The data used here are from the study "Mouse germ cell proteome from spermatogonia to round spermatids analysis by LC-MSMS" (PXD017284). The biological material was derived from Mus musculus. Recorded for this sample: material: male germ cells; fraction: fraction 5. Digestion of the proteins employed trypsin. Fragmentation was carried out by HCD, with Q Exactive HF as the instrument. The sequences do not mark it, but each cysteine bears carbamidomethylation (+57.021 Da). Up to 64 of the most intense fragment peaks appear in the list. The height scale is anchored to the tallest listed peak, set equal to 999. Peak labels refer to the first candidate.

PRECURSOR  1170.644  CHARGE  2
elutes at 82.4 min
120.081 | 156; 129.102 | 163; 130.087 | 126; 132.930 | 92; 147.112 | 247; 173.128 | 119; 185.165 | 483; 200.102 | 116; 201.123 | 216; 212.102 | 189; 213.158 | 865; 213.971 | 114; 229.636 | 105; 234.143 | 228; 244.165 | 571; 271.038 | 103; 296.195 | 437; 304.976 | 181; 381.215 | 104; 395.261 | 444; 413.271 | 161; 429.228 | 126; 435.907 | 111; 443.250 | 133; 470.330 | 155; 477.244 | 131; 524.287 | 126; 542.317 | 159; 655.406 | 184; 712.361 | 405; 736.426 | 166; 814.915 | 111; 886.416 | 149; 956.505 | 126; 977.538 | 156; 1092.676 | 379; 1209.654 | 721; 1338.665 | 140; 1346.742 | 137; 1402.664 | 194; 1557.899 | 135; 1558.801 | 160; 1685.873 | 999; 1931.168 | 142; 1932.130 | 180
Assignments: 147.112 is y1 +K | 234.143 is y2 +S | 381.215 is y3 +F | 712.361 is y6 +PSF | 886.416 is y8 +SS | 1209.654 is y11 +PLI | 1685.873 is y15 | 213.158 is b2 +IV | 413.271 is b4 +LS | 655.406 is b6 +LE | 129.102 is y1-H2O | 130.087 is y1-NH3 | 395.261 is b4-H2O | 185.165 is a2 | 173.128 is LS-CO internal | 201.123 is LS internal | 443.250 is LSLE internal | 477.244 is PLEH internal | 120.081 is imm. F
Assignment: IVLSLEPLEHPLISSPSFFSK
Reliability: 90%
Monoisotopic mass: 2339.2777 Da
Intensity explained: 57%
Bond coverage: 9 of 20
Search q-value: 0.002
Observed mass: 2339.273 Da
Order not fixed by the main ion series: I1-V2, L3-S4, L5-E6, P7-H10, P11-I13, P16-F18